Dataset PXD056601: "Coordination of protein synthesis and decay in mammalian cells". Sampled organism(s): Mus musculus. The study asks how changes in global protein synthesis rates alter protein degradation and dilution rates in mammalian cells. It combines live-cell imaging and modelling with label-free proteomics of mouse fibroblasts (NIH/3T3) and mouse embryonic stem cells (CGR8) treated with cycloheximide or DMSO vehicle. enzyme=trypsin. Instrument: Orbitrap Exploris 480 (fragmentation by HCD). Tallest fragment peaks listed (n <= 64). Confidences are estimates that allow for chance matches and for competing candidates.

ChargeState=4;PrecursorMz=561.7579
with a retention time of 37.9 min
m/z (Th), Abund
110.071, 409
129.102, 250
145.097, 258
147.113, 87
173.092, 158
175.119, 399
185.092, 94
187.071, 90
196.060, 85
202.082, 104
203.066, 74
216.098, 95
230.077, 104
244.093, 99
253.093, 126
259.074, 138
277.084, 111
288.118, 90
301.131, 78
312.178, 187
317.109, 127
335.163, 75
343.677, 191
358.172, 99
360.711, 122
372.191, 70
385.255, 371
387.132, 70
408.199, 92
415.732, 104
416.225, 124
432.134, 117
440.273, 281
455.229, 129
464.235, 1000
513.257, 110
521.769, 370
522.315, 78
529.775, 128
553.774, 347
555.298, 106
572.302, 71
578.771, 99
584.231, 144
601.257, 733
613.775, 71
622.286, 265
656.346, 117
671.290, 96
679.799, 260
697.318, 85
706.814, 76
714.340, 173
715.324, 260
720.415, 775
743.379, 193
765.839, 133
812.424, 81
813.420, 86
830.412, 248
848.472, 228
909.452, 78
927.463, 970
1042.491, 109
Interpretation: NEKNDITADSNDPSSTDKHR
Confidence: very strong
Next best: -
Mods: none
Calculated monoisotopic mass: 2243.0050 Da
Bonds covered: 17 of 19
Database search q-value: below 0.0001
Protein's organism: Mus musculus
Measured neutral mass: 2243.002 Da
Explained peaks: 110.071 is imm H, 145.097 is int(TA-28), 173.092 is int(TA), 175.119 is y(1), 185.092 is int(PS), 187.071 is int(AD), 202.082 is int(SN), 203.066 is int(DS), 216.098 is a(2), 230.077 is int(ND), 244.093 is b(2), 288.118 is int(TAD), 301.131 is b(5)(2+), 312.178 is y(2), 317.109 is int(DSN), 358.172 is int(KND), 372.191 is b(3), 408.199 is b(7)(2+), 432.134 is int(DSND), 440.273 is y(3), 455.229 is y(8)-18(2+), 464.235 is y(8)(2+), 555.298 is y(4), 578.771 is y(10)(2+), 584.231 is b(5)-17, 601.257 is b(5), 613.775 is y(11)-17(2+), 622.286 is y(11)(2+), 656.346 is y(5), 671.290 is y(12)-17(2+), 679.799 is y(12)(2+), 697.318 is b(6)-17, 714.340 is b(6), 715.324 is y(13)(2+), 743.379 is y(6), 765.839 is y(14)(2+), 830.412 is y(7), 909.452 is y(8)-18, 927.463 is y(8), 1042.491 is y(9)